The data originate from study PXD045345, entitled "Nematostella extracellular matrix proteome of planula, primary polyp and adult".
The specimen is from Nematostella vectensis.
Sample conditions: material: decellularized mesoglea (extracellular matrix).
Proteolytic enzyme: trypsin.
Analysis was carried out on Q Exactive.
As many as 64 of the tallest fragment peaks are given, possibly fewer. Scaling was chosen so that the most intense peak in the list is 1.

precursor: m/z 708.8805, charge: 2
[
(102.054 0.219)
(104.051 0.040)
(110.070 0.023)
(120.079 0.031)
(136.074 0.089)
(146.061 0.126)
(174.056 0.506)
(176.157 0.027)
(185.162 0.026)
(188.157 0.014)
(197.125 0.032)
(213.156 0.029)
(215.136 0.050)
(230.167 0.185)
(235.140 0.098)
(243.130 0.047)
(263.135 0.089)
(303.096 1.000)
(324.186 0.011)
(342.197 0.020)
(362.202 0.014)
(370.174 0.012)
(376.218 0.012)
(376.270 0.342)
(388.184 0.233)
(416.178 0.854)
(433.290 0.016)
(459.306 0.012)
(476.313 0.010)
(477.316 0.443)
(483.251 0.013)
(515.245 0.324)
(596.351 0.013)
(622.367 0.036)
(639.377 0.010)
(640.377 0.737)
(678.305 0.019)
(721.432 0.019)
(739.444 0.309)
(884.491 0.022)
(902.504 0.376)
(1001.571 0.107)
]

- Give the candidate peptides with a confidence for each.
  * [+42.0106]-MEIVYVYTK[+229.1629], 0.90

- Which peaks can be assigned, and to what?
  y1 at 376.270 | y2 at 477.316 | y3 at 640.377 | y4 at 739.444 | y5 at 902.504 | y6 at 1001.571 | b1 at 174.056 | b2 at 303.096 | b3 at 416.178 | b4 at 515.245 | b5 at 678.305 | y2-H2O at 459.306 | y3-H2O at 622.367 | y4-H2O at 721.432 | y5-H2O at 884.491 | a1 at 146.061 | a3 at 388.184 | internal-IV-CO at 185.162 | internal-IV at 213.156 | internal-EI-CO at 215.136 | internal-VY-CO at 235.140 | internal-EI at 243.130 | internal-VY at 263.135 | internal-EIV-H2O at 324.186 | internal-EIV at 342.197 | internal-VYV at 362.202 | internal-IVY at 376.218 | E immonium at 102.054 | M immonium at 104.051 | Y immonium at 136.074 | tag ion at 230.167

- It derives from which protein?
  Dynein intermediate chain 3, ciliary (NEMVEDRAFT_v1g186877, A7S8B8), residues 1 to 9.

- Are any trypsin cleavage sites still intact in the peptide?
  Zero missed sites.

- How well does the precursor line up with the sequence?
  Error in ppm: -7.7 (calculated m/z 708.8859).